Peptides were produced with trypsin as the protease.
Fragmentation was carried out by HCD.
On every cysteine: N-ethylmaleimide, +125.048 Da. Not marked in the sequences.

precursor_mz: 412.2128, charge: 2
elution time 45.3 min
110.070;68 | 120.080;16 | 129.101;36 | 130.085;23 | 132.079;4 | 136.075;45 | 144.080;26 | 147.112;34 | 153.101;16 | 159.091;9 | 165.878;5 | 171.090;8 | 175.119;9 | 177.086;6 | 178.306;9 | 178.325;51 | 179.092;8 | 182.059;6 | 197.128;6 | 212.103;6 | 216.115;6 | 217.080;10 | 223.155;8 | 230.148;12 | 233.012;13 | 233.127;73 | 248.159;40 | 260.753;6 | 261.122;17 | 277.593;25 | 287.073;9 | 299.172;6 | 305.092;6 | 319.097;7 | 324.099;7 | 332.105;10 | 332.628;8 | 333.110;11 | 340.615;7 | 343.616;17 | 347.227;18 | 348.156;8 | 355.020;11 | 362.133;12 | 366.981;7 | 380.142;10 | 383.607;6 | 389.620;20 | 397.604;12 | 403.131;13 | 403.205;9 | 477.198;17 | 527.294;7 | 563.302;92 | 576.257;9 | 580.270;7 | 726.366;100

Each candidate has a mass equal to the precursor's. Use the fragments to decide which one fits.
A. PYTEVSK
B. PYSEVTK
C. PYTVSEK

B fits best. How many b and y ions does each candidate match? 4 for A, 9 for B and 4 for C.

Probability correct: 99%
Marked peaks: 726.366 = y6, 563.302 = y5, 233.127 = a2, 136.075 = immonium Y, 248.159 = y2, 129.101 = y1-H2O, 147.112 = y1, 130.085 = y1-NH3, 347.227 = y3, 261.122 = b2, 477.198 = b4, 362.133 = internal-YSE-H2O, 230.148 = y2-H2O, 217.080 = internal-SE, 380.142 = internal-YSE, 576.257 = b5, 403.205 = precursor-H2O++, 348.156 = b3